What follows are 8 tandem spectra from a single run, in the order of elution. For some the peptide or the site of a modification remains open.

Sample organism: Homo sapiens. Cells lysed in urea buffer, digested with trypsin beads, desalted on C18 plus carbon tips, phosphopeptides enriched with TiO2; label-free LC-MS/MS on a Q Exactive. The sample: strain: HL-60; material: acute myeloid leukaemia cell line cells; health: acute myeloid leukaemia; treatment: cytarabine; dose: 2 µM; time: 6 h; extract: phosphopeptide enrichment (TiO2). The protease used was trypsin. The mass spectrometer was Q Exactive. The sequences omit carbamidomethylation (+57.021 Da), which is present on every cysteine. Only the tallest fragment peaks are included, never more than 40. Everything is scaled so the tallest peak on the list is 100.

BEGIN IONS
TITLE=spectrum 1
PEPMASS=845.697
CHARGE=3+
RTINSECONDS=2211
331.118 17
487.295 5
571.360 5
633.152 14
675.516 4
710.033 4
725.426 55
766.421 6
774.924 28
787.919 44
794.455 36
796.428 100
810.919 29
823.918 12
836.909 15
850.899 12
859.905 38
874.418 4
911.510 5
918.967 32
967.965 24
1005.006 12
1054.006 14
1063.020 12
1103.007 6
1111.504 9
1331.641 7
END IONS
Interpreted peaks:
mz,ion
571.360,y(5)
725.426,y(7)
859.905,y(16)^2
1103.007,y(20)^2
794.455,y(8)-H3PO4
874.418,y(8)-H2O
1331.641,y(12)-NH3
810.919,y(16)-H3PO4^2
850.899,y(16)-H2O^2
967.965,y(18)-H3PO4^2
1054.006,y(20)-H3PO4^2
1111.504,y(21)-H3PO4^2
Best candidate: SQDATFS[Phospho]PGSEQAEKS[Phospho]PGPIVSR, 85%; or SQDAT[Phospho]FSPGSEQAEKS[Phospho]PGPIVSR, 5%
The peaks do not settle the modification site.

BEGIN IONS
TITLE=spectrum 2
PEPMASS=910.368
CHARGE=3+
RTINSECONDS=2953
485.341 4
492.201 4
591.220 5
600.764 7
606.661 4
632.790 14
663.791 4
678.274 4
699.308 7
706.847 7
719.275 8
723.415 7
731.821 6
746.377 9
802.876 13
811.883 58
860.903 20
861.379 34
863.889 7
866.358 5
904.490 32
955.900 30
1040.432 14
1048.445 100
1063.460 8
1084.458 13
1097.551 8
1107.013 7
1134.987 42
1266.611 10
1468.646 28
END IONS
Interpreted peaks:
mz,ion
746.377,y(6)
1266.611,y(10)
1468.646,y(12)
863.889,y(14)^2
955.900,y(16)-H3PO4^2
1084.458,y(18)-H3PO4^2
1134.987,y(19)-H3PO4^2
Best candidate: NTFTAWS[Phospho]DEESDYEIDDRDVNK, 85%; or NTFTAWSDEES[Phospho]DYEIDDRDVNK, 5%
The peaks do not settle the modification site.

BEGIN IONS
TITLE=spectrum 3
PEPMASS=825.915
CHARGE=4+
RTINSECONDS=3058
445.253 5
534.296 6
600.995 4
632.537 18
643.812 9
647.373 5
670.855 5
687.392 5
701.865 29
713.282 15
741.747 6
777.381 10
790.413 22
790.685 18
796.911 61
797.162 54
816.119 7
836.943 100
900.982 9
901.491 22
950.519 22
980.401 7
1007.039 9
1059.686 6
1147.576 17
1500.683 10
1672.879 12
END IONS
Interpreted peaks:
mz,ion
534.296,y(5)
647.373,y(6)
445.253,y(8)^2
1147.576,y(10)
687.392,y(12)^2
1672.879,y(15)
836.943,y(15)^2
900.982,y(16)^2
600.995,y(16)^3
950.519,y(17)^2
741.747,y(20)^3
713.282,b(7)
1500.683,b(14)
980.401,b(10)-H3PO4
701.865,b(14)-H3PO4^2
Best candidate: TGSDHTNPTS[Phospho]PLLVKPSDLLEENKINSSVK, 75%; or TGSDHTNPT[Phospho]SPLLVKPSDLLEENKINSSVK, 15%
The peaks do not settle the modification site.

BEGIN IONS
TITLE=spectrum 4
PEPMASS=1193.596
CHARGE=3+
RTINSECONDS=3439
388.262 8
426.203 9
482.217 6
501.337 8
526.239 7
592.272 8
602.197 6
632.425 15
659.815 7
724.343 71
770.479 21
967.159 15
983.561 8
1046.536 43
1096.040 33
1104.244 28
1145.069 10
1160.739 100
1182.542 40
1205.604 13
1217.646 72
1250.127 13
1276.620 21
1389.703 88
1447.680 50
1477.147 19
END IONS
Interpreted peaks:
mz,ion
388.262,y(4)
501.337,y(5)
770.479,y(8)
1205.604,b(11)
1276.620,b(12)
1389.703,b(13)
983.561,y(11)-H3PO4
1046.536,y(21)-H3PO4^2
Best candidate: GDPQQQSITHIAIPQEAYNAVHVSGS[Phospho]PTALAAVK, 40%; or GDPQQQSITHIAIPQEAYNAVHVS[Phospho]GSPTALAAVK, 20%
The peaks do not settle the modification site.

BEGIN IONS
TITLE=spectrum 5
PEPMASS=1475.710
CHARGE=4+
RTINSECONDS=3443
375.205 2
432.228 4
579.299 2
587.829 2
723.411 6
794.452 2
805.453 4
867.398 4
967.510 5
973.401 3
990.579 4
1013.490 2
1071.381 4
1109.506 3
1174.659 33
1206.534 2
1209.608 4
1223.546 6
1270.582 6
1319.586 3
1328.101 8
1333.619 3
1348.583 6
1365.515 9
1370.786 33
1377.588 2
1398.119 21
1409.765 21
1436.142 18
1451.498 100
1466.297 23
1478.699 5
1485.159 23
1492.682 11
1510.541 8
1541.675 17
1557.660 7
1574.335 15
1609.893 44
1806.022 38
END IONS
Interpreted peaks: none made
Best candidate: unassigned

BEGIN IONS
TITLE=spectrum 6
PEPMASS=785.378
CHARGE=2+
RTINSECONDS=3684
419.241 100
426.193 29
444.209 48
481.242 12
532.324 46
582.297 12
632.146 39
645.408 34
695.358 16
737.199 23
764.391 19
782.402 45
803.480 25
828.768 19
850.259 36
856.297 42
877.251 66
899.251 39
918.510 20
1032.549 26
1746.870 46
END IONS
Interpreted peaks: none made
Best candidate: unidentified

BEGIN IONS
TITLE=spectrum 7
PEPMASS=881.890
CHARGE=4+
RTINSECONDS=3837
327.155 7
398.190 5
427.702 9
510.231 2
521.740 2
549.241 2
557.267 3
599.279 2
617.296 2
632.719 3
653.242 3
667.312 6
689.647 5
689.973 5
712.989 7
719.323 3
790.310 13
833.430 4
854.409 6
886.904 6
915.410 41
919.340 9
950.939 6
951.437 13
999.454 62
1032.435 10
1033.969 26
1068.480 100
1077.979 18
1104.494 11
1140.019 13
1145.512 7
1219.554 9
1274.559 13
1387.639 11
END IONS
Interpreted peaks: none made
Best candidate: not identified

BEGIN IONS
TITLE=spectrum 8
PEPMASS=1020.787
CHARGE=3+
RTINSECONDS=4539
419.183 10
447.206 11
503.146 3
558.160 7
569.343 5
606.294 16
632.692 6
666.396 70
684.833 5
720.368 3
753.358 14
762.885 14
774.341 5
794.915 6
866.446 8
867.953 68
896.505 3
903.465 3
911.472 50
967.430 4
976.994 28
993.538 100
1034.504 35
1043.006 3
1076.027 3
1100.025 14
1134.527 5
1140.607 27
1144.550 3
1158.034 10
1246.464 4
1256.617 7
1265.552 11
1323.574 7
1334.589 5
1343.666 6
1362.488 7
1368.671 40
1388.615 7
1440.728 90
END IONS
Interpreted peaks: none made
Best candidate: unidentified